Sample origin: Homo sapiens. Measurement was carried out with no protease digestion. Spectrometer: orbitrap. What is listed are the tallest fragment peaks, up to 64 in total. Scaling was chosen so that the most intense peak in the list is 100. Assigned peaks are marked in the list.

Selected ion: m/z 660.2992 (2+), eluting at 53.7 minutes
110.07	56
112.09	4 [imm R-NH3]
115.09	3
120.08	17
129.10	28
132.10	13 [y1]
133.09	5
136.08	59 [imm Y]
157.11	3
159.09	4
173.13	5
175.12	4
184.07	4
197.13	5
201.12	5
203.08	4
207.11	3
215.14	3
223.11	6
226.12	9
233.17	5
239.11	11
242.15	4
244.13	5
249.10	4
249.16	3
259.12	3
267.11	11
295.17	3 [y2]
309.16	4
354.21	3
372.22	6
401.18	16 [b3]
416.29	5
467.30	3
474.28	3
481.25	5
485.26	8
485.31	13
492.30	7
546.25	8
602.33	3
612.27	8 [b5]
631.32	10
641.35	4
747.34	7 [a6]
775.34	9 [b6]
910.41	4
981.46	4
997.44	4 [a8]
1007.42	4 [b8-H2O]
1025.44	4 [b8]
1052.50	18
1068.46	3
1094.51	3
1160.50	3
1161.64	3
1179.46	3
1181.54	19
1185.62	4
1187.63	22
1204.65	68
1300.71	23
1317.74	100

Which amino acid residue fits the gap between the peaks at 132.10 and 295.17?
A gap of 163.07 fits tyrosine (Y), residue mass 163.06.

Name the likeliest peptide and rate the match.
REDPNYYSYL (0.99)

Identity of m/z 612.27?
m/z 612.27: b5, the first 5 residues (REDPN), charge 1+.

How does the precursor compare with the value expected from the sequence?
theoretical_mz=660.2988; error=+0.7 ppm.